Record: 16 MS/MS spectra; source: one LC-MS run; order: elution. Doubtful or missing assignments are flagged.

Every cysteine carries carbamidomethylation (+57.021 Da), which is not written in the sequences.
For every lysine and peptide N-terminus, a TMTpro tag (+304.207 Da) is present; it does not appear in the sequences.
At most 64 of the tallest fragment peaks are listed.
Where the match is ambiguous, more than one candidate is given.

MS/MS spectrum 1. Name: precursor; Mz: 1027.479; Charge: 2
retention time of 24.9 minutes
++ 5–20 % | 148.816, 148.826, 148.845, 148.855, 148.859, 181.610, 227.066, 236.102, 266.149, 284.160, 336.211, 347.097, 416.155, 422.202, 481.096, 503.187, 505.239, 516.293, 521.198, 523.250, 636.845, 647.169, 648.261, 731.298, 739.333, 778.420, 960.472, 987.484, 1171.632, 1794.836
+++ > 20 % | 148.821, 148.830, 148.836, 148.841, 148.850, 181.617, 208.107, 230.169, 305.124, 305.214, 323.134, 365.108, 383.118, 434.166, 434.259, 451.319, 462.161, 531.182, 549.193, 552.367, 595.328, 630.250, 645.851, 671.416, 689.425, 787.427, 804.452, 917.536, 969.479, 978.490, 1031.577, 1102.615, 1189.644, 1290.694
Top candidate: no confident match
Measured neutral mass: 2052.943 Da

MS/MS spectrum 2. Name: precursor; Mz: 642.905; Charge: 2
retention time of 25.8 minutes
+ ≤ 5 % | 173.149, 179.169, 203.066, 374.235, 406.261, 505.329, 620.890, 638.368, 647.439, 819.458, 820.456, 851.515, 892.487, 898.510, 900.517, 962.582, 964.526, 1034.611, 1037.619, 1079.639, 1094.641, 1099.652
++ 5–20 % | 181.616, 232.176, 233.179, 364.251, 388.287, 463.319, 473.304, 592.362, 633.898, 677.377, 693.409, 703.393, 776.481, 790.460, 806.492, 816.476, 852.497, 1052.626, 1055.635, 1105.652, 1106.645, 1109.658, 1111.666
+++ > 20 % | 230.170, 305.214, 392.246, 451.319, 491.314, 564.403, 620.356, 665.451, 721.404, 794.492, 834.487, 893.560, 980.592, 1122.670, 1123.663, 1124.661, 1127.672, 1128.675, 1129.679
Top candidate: not identified
Measured neutral mass: 1283.795 Da

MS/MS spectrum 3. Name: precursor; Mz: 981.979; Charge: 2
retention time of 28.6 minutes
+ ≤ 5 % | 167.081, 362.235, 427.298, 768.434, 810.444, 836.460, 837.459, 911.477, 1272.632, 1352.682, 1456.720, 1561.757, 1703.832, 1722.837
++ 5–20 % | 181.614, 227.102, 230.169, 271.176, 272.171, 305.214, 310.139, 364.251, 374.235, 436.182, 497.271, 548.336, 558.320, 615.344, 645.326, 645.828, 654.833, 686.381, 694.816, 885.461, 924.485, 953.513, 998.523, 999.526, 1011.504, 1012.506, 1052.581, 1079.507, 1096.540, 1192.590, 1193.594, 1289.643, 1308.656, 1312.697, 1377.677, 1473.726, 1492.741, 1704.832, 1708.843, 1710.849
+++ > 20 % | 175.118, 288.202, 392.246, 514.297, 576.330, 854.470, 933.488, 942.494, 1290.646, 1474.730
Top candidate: SPSPPDGS[Phospho]PAATPEIR [0.99]
Elemental formula: C75[13C]7H133N20[15N]2O31P; Calculated monoisotopic mass: 1961.9420 Da; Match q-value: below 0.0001; Taxon: Homo sapiens; Measured neutral mass: 1961.943 Da
Labelled peaks: 175.118: y1 | 288.202: y2 | 514.297: y4 | 615.344: y5 | 686.381: y6 | 854.470: y8 | 392.246: b1 | 576.330: b3 | 885.461: b6 | 271.176: y2-NH3 | 497.271: y4-NH3 | 836.460: y8-H2O | 1192.590: y12-H3PO4 | 1289.643: y13-H3PO4 | 645.326: y13-H3PO4 2+ | 1473.726: y15-H3PO4 | 558.320: b3-H2O | 1011.504: b8-H3PO4 | 364.251: a1 | 548.336: a3 | 227.102: int PE | 310.139: int PPD | 305.214: whole tag | 1012.506: b8-H3PO4 13C

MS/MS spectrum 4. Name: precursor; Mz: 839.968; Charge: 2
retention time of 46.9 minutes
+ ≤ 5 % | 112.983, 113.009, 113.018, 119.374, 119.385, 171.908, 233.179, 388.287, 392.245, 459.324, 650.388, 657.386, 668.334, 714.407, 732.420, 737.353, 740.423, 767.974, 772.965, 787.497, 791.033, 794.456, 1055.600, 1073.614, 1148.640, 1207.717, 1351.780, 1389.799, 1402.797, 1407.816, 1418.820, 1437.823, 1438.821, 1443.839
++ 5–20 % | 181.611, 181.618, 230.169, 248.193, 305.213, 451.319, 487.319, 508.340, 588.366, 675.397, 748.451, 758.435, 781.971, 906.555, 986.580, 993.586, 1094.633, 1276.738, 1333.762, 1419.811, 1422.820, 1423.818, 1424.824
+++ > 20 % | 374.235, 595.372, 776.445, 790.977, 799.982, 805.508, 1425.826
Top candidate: S[Phospho]ITSTPLSGK [0.99]
Elemental formula: C58[13C]14H126N13[15N]4O25P; Calculated monoisotopic mass: 1677.9199 Da; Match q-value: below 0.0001; Taxon: Homo sapiens; Measured neutral mass: 1677.921 Da
Labelled peaks: 451.319: y1 | 508.340: y2 | 595.372: y3 | 805.508: y5 | 906.555: y6 | 993.586: y7 | 1094.633: y8 | 1207.717: y9 | 787.497: y5-H2O | 487.319: b2-H3PO4 | 588.366: b3-H3PO4 | 668.334: b3-H2O | 675.397: b4-H3PO4 | 776.445: b5-H3PO4 | 986.580: b7-H3PO4 | 1073.614: b8-H3PO4 | 790.977: prec-H3PO4 2+ | 305.213: whole tag

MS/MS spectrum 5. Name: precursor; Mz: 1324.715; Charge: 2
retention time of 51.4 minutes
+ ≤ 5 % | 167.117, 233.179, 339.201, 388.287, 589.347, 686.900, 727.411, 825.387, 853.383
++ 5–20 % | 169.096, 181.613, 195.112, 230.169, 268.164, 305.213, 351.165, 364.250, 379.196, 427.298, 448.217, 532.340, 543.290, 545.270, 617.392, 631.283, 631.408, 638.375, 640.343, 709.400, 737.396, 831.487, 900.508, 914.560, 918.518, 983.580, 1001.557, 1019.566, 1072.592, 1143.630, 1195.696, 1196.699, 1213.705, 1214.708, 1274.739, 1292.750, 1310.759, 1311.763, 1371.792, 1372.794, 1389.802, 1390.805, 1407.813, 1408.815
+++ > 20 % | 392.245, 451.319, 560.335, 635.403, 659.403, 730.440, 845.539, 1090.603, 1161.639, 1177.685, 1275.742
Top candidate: SPAVATSTAAPPPPSS[Phospho]PLPSK [0.95]
Elemental formula: C103[13C]14H193N24[15N]4O38P; Calculated monoisotopic mass: 2647.4119 Da; Taxon: Homo sapiens; Measured neutral mass: 2647.415 Da
Labelled peaks: 451.319: y1 | 635.403: y3 | 845.539: y5 | 392.245: b1 | 560.335: b3 | 659.403: b4 | 730.440: b5 | 831.487: b6 | 918.518: b7 | 1019.566: b8 | 1090.603: b9 | 1161.639: b10 | 617.392: y3-H2O | 914.560: y6-H3PO4 | 1195.696: y9-H3PO4 | 1292.750: y10-H3PO4 | 1389.802: y11-H3PO4 | 900.508: b7-H2O | 1001.557: b8-H2O | 1072.592: b9-H2O | 1143.630: b10-H2O | 364.250: a1 | 532.340: a3 | 631.408: a4 | 167.117: int PP-CO | 169.096: int PA | 195.112: int PP | 268.164: int PAV | 339.201: int PAVA | 379.196: int PPPS | 305.213: whole tag | 1196.699: y9-H3PO4 13C | 1390.805: y11-H3PO4 13C

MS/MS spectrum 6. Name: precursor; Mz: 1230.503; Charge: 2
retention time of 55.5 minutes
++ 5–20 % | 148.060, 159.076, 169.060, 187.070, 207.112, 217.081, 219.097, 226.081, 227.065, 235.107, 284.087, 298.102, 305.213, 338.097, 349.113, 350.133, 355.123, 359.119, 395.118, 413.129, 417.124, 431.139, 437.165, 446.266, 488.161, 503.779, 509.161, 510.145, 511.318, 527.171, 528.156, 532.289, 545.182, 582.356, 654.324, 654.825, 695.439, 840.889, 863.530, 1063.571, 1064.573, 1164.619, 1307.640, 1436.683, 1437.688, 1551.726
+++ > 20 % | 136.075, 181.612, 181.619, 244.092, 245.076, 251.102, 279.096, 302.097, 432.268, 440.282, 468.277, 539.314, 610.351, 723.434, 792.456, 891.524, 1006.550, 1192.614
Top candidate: YAALS[Phospho]VDGEDENEGEDYAE [0.99]
Elemental formula: C94[13C]7H148N21[15N]2O46P; Calculated monoisotopic mass: 2458.9862 Da; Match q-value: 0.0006; Taxon: Homo sapiens; Measured neutral mass: 2458.991 Da
Labelled peaks: 148.060: y1 | 219.097: y2 | 468.277: b1 | 539.314: b2 | 610.351: b3 | 723.434: b4 | 792.456: b5-H3PO4 | 891.524: b6-H3PO4 | 1006.550: b7-H3PO4 | 1063.571: b8-H3PO4 | 1192.614: b9-H3PO4 | 1307.640: b10-H3PO4 | 1436.683: b11-H3PO4 | 440.282: a1 | 511.318: a2 | 582.356: a3 | 695.439: a4 | 159.076: int GE-CO | 169.060: int GE-H2O | 187.070: int GE | 207.112: int YA-CO | 217.081: int ED-CO | 226.081: int EN-H2O | 227.065: int ED-H2O | 235.107: int YA | 244.092: int EN | 245.076: int ED | 251.102: int DY-CO | 279.096: int DY | 284.087: int DGE-H2O | 302.097: int DGE | 350.133: int DYA | 359.119: int DEN | 417.124: int DGED | 431.139: int GEDE | 488.161: int EDEN | 136.075: imm Y | 305.213: whole tag | 1064.573: b8-H3PO4 13C | 1437.688: b11-H3PO4 13C

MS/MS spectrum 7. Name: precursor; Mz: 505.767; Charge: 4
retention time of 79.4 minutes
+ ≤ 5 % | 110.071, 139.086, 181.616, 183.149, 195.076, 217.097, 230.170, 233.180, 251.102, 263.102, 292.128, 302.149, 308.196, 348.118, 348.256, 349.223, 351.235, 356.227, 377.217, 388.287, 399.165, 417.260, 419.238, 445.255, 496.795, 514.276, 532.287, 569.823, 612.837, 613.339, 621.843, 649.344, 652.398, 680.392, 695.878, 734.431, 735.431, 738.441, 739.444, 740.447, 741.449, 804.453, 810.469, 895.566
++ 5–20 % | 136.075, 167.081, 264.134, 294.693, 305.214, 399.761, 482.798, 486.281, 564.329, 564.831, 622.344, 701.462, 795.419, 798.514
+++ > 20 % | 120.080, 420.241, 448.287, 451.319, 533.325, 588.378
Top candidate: DLFDYS[Phospho]PPLHK [0.99]
Elemental formula: C79[13C]14H141N16[15N]4O27P; Calculated monoisotopic mass: 2019.0364 Da; Taxon: Homo sapiens; Measured neutral mass: 2019.039 Da
Labelled peaks: 451.319: y1 | 588.378: y2 | 294.693: y2 2+ | 701.462: y3 | 351.235: y3 2+ | 798.514: y4 | 399.761: y4 2+ | 895.566: y5 | 448.287: y5 2+ | 420.241: b1 | 533.325: b2 | 680.392: b3 | 795.419: b4 | 482.798: y6-H3PO4 2+ | 564.329: y7-H3PO4 2+ | 621.843: y8-H3PO4 2+ | 652.398: a3 | 263.102: int FD | 308.196: int PPL | 445.255: int PPLH | 110.071: imm H | 120.080: imm F | 136.075: imm Y | 305.214: whole tag | 564.831: y7-H3PO4 2+ 13C | 622.344: y8-H3PO4 2+ 13C

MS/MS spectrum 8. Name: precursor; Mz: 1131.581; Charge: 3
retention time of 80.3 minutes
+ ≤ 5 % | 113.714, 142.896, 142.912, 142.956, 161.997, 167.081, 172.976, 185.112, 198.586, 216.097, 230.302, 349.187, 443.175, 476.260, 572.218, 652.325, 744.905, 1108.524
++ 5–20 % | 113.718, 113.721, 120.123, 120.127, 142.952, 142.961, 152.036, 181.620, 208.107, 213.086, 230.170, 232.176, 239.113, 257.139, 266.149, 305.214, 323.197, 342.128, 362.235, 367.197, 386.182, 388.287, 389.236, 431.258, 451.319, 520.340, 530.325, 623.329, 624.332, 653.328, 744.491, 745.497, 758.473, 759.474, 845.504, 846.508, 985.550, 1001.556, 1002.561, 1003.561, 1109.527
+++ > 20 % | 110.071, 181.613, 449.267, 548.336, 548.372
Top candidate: GSVPLSSS[Phospho]PPATHFPDETEITNPVPK [0.50] / GSVPLSS[Phospho]SPPATHFPDETEITNPVPK [0.20] / GSVPLSSSPPATHFPDETEIT[Phospho]NPVPK [0.05]
Positional isomers that this scan does not fully resolve.
Measured neutral mass: 3391.721 Da
Labelled peaks (top candidate): 451.319: y1 | 548.372: y2 | 744.491: y4 | 362.235: b1 | 449.267: b2 | 548.336: b3 | 758.473: b5 | 845.504: b6 | 431.258: b2-H2O | 530.325: b3-H2O | 1001.556: b8-H3PO4 | 520.340: a3 | 213.086: int PD | 216.097: int TN | 239.113: int TH | 266.149: int PPA | 342.128: int PDE | 367.197: int PPAT | 386.182: int THF | 443.175: int PDET | 572.218: int PDETE | 110.071: imm H | 305.214: whole tag

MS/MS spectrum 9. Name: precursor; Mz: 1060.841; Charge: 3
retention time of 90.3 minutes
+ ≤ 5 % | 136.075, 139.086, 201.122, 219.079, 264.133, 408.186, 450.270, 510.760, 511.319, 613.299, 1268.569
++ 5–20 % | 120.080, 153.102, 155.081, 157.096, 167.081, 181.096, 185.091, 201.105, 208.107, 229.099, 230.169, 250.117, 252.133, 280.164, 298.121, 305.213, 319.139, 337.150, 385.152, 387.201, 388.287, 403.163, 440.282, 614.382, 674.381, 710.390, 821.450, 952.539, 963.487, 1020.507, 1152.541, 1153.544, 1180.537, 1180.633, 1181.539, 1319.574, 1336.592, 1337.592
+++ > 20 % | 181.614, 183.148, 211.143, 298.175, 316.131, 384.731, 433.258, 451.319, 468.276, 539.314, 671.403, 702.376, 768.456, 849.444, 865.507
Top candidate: YAYFNGCSSPTAPLS[Phospho]PMSPPGYK [0.45] / YAYFNGCSS[Phospho]PTAPLSPMSPPGYK [0.40] / YAYFNGCS[Phospho]SPTAPLSPMSPPGYK [0.05]
Positional isomers that this scan does not fully resolve.
Taxon: Homo sapiens; Measured neutral mass: 3179.501 Da
Labelled peaks (top candidate): 451.319: y1 | 614.382: y2 | 671.403: y3 | 768.456: y4 | 384.731: y4 2+ | 865.507: y5 | 433.258: y5 2+ | 952.539: y6 | 1180.633: y8 | 468.276: b1 | 539.314: b2 | 702.376: b3 | 849.444: b4 | 963.487: b5 | 1020.507: b6 | 1180.537: b7 | 1336.592: b9-H2O | 440.282: a1 | 511.319: a2 | 674.381: a3 | 821.450: a4 | 1152.541: a7 | 155.081: int PG | 157.096: int SP-CO | 167.081: int SP-H2O | 183.148: int PL-CO | 185.091: int SP | 201.105: int PM-CO | 211.143: int PL | 219.079: int MS | 229.099: int PM | 252.133: int PPG | 298.121: int PMS-H2O | 316.131: int PMS | 319.139: int FNG | 120.080: imm F | 136.075: imm Y | 305.213: whole tag | 1181.539: b7 13C

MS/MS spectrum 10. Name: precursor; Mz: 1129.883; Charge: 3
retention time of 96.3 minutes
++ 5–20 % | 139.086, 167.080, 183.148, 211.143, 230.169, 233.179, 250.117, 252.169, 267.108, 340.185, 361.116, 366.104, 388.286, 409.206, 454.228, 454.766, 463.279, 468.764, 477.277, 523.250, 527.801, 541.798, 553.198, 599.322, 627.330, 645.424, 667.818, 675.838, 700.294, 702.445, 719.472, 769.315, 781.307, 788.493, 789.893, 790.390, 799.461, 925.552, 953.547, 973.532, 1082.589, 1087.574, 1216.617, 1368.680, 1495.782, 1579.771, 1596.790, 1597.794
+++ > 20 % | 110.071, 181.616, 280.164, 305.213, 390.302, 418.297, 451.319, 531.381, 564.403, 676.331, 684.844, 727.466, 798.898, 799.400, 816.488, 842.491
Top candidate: LLNGNHENGDLDPTS[Phospho]PLENMDYIK [0.90] / LLNGNHENGDLDPT[Phospho]SPLENMDYIK [0.05]
Positional isomers that this scan does not fully resolve.
Elemental formula: C131[13C]14H230N33[15N]4O51PS; Calculated monoisotopic mass: 3386.6351 Da; Taxon: Homo sapiens; Measured neutral mass: 3386.627 Da
Labelled peaks (top candidate): 451.319: y1 | 564.403: y2 | 727.466: y3 | 842.491: y4 | 973.532: y5 | 1087.574: y6 | 1216.617: y7 | 418.297: b1 | 531.381: b2 | 645.424: b3 | 702.445: b4 | 816.488: b5 | 953.547: b6 | 477.277: b6 2+ | 1082.589: b7 | 541.798: b7 2+ | 627.330: b9 2+ | 1368.680: b10 | 684.844: b10 2+ | 1596.790: b12 | 798.898: b12 2+ | 1495.782: y10-H3PO4 | 799.461: b5-NH3 | 468.764: b6-NH3 2+ | 675.838: b10-H2O 2+ | 676.331: b10-NH3 2+ | 1579.771: b12-NH3 | 789.893: b12-H2O 2+ | 790.390: b12-NH3 2+ | 390.302: a1 | 788.493: a5 | 925.552: a6 | 183.148: int PL-CO | 211.143: int PL | 267.108: int HE | 340.185: int PLE | 361.116: int NMD | 366.104: int PTS[Phospho] | 454.228: int PLEN | 700.294: int PLENMD | 110.071: imm H | 305.213: whole tag | 799.400: b12 2+ 13C | 1597.794: b12 13C

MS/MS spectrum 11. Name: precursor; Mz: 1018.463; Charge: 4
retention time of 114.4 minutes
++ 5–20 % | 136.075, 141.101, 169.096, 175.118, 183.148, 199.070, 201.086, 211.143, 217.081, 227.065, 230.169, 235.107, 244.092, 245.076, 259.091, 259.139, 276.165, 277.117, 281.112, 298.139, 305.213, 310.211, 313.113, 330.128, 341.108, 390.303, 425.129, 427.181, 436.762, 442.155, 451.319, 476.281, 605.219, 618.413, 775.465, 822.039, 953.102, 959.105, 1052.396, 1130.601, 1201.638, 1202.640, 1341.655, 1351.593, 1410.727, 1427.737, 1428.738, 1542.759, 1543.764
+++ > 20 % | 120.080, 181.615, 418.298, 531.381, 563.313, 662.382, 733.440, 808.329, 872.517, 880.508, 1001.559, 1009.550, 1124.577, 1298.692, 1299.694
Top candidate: LAS[Phospho]GECKCEDTWSGCIMGDTGYY[Phospho]LPK [0.15] / LAS[Phospho]GECKCEDTWSGCIMGDTGY[Phospho]YLPK [0.10]
Positional isomers that this scan does not fully resolve.
Measured neutral mass: 4069.823 Da
Labelled peaks (top candidate): 451.319: y1 | 1124.577: y6 | 418.298: b1 | 390.303: a1 | 136.075: imm Y | 305.213: whole tag

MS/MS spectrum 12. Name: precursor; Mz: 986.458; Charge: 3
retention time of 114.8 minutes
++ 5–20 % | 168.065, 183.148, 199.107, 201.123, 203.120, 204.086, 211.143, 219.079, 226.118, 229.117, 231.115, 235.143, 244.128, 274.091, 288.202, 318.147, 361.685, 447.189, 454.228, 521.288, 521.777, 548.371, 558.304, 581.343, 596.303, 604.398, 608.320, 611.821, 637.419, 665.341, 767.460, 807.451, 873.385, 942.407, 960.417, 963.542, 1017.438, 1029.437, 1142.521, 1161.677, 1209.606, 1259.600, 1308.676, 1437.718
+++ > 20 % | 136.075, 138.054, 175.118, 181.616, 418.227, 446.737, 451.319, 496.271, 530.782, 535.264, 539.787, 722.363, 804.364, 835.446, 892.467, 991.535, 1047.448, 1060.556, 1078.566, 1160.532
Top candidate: SESGGLGVSMVEYVLSSS[Phospho]PGDSCLR [0.95]
Elemental formula: C114[13C]7H199N30[15N]2O47PS2; Calculated monoisotopic mass: 2956.3520 Da; Taxon: Homo sapiens; Measured neutral mass: 2956.352 Da
Labelled peaks: 175.118: y1 | 288.202: y2 | 535.264: y4 | 804.364: y7 | 521.288: b2 | 608.320: b3 | 665.341: b4 | 722.363: b5 | 835.446: b6 | 892.467: b7 | 991.535: b8 | 1078.566: b9 | 1209.606: b10 | 1308.676: b11 | 1437.718: b12 | 873.385: y8-H3PO4 | 960.417: y9-H3PO4 | 1047.448: y10-H3PO4 | 1160.532: y11-H3PO4 | 1259.600: y12-H3PO4 | 1060.556: b9-H2O | 807.451: a6 | 963.542: a8 | 201.123: int LS | 203.120: int MV-CO | 219.079: int SM | 226.118: int GVS-H2O | 229.117: int VE | 231.115: int MV | 244.128: int GVS | 318.147: int VSM | 447.189: int SMVE | 136.075: imm Y

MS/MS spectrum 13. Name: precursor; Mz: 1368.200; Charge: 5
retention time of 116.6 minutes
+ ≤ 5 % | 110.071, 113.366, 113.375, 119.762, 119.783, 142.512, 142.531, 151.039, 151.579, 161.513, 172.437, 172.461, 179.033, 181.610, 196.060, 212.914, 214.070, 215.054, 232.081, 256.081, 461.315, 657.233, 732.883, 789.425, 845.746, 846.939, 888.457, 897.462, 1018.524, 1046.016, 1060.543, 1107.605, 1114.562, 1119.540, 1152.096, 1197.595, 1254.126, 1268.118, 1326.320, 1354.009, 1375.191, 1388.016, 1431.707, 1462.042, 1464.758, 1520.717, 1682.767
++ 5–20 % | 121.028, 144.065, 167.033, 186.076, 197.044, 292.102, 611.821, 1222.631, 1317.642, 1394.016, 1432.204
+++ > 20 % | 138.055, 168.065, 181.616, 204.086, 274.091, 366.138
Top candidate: none found
Measured neutral mass: 6835.964 Da

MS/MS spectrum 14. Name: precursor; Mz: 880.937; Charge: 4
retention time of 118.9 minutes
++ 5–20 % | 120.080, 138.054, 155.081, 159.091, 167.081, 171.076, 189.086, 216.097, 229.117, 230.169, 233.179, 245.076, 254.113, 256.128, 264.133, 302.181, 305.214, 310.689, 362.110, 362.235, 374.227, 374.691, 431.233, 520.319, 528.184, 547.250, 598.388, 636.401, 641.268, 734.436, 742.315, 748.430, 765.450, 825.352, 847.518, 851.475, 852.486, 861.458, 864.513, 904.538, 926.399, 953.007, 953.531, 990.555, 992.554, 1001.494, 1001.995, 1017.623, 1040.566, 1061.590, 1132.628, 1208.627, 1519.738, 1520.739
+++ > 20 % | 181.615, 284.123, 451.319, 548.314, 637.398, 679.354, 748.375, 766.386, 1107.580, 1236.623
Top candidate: GWMSILDEPGEPPS[Phospho]PSLTTTSTSQWK [0.60] / GWMSILDEPGEPPSPS[Phospho]LTTTSTSQWK [0.15] / GWMSILDEPGEPPSPSLT[Phospho]TTSTSQWK [0.10] / GWMSILDEPGEPPSPSLTT[Phospho]TSTSQWK [0.05]
Positional isomers that this scan does not fully resolve.
Taxon: Homo sapiens; Measured neutral mass: 3519.719 Da
Labelled peaks (top candidate): 451.319: y1 | 637.398: y2 | 765.450: y3 | 852.486: y4 | 953.531: y5 | 1040.566: y6 | 1001.494: y15 2+ | 362.235: b1 | 548.314: b2 | 679.354: b3 | 766.386: b4 | 992.554: b6 | 1107.580: b7 | 1236.623: b8 | 1519.738: b11 | 310.689: y2-NH3 2+ | 748.430: y3-NH3 | 748.375: b4-H2O | 861.458: b5-H2O | 520.319: a2 | 1208.627: a8 | 155.081: int PG | 171.076: int TS-H2O | 189.086: int TS | 216.097: int SQ | 229.117: int LD | 245.076: int DE | 284.123: int EPG | 362.110: int PPS[Phospho] | 159.091: imm W | 305.214: whole tag | 1001.995: y15 2+ 13C | 1520.739: b11 13C

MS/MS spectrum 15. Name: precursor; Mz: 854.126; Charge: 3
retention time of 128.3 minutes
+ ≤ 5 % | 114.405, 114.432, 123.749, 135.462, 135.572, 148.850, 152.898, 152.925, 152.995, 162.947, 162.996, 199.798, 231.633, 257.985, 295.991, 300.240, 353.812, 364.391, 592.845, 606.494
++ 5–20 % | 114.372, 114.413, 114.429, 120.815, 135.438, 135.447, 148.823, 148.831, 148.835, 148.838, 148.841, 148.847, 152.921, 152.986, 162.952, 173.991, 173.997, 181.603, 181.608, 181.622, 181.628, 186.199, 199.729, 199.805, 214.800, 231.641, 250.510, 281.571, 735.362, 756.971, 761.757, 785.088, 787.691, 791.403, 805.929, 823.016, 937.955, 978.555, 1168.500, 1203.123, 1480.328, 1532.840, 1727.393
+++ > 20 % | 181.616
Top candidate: no reliable match
Measured neutral mass: 2559.356 Da

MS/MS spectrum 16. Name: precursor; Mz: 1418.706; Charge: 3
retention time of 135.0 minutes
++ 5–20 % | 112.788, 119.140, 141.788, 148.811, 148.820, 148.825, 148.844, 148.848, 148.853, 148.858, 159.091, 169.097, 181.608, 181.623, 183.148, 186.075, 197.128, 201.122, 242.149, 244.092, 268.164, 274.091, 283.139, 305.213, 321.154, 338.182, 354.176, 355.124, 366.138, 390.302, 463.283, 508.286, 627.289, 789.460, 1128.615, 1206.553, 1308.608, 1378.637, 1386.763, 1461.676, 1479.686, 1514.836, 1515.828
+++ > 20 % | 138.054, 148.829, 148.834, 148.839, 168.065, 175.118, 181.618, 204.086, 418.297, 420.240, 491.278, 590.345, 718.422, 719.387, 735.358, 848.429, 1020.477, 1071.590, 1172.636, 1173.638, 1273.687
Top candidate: unknown
Measured neutral mass: 4253.096 Da

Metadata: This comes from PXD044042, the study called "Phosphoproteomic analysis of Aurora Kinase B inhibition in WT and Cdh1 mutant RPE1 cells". Organism(s): Homo sapiens. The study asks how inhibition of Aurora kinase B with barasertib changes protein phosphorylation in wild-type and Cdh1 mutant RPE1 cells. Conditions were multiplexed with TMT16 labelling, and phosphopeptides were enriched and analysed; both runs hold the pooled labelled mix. Recorded for this sample: strain: RPE1; material: cells; tmt mix: wild type and Cdh1 mutant, barasertib and untreated. Proteins were digested with trypsin. Acquisition details: instrument Orbitrap Eclipse, fragmentation HCD.